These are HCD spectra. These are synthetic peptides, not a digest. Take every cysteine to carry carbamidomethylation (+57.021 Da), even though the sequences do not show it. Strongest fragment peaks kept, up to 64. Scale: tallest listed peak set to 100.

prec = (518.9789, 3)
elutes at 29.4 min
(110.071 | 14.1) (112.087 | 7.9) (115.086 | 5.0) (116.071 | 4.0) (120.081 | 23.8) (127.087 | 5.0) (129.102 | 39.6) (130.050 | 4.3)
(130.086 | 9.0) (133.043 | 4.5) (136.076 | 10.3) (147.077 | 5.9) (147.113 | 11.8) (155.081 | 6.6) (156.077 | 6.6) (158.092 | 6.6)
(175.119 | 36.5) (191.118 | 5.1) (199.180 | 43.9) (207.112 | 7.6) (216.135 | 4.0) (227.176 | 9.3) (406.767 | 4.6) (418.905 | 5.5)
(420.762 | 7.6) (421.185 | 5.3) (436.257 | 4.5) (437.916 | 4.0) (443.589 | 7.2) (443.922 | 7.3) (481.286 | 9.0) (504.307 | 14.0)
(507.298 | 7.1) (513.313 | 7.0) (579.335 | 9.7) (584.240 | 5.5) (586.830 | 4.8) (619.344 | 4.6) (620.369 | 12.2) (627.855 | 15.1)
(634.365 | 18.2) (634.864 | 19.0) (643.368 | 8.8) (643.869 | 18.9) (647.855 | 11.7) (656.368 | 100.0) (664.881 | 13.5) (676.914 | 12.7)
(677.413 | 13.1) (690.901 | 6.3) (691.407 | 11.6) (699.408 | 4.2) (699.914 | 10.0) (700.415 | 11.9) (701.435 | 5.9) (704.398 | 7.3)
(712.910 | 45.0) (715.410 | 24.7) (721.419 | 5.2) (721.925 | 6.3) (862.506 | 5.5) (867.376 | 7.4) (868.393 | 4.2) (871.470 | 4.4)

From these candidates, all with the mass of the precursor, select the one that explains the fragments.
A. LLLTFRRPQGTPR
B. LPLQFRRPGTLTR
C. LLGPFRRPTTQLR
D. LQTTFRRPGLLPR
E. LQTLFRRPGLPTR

C: LLGPFRRPTTQLR. In terms of matched b and y ions, the counts are 5 for A, 3 for B, 9 for C, 3 for D and 3 for E.

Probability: 99%
Peak annotations: 112.087 is imm R-NH3, 120.081 is imm F, 127.087 is GP-CO internal, 155.081 is GP internal, 158.092 is y1-NH3, 175.119 is y1, 199.180 is a2, 227.176 is b2, 420.762 is b7++, 436.257 is y7++, 443.589 is y11+++, 443.922 is y11+++ isotope, 481.286 is y12+++, 579.335 is y9-NH3++, 627.855 is y10-NH3++, 634.365 is b11++, 634.864 is b11++ isotope, 656.368 is y11-NH3++, 664.881 is y11++, 690.901 is b12++, 712.910 is y12-NH3++, 715.410 is y6, 721.419 is y12++, 721.925 is y12++ isotope